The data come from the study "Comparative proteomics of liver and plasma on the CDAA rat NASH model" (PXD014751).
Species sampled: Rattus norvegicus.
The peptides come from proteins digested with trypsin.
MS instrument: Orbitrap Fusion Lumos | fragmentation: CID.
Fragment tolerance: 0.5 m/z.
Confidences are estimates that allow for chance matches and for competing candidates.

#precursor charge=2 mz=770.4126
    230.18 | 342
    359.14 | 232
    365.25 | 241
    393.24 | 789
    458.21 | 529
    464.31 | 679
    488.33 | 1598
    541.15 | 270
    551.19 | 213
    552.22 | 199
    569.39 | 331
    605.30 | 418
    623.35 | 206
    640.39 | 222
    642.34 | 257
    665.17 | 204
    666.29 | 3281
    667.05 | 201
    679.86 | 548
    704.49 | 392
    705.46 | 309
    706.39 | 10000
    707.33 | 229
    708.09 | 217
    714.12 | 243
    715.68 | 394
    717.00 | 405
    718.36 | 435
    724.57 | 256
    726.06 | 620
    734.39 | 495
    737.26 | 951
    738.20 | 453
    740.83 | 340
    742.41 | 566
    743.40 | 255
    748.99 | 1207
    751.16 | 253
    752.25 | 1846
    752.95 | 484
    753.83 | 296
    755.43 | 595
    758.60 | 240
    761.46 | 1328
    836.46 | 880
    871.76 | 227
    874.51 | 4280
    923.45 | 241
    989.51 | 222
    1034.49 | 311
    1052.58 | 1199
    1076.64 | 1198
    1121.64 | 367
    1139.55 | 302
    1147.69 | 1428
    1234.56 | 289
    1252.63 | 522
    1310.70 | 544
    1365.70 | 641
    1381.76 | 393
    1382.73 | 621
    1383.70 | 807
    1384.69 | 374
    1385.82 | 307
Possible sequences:
- [TMT6plex]-YASN[Deamidated]AVSESLIR: 99%
Modified residues: a TMT 6/10/11-plex tag on the N-terminus and deamidation on N4 | Calculated mass: 1538.8143 Da | Error: -2.4 ppm | Bonds covered: 11 of 11 | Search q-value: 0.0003 | Order not shown by the fragments: none
Fragment ions: 365.25 (a1), 393.24 (b1), 464.31 (b2), 488.33 (y4), 551.19 (b3), 666.29 (b4), 704.49 (y6), 737.26 (b5), 738.20 (b5 iso1), 761.46 (prec-H2O(2+)), 836.46 (b6), 874.51 (y8), 923.45 (b7), 989.51 (y9), 1034.49 (b8-H2O), 1052.58 (b8), 1076.64 (y10), 1121.64 (b9-H2O), 1139.55 (b9), 1147.69 (y11), 1234.56 (b10-H2O), 1252.63 (b10), 1365.70 (b11)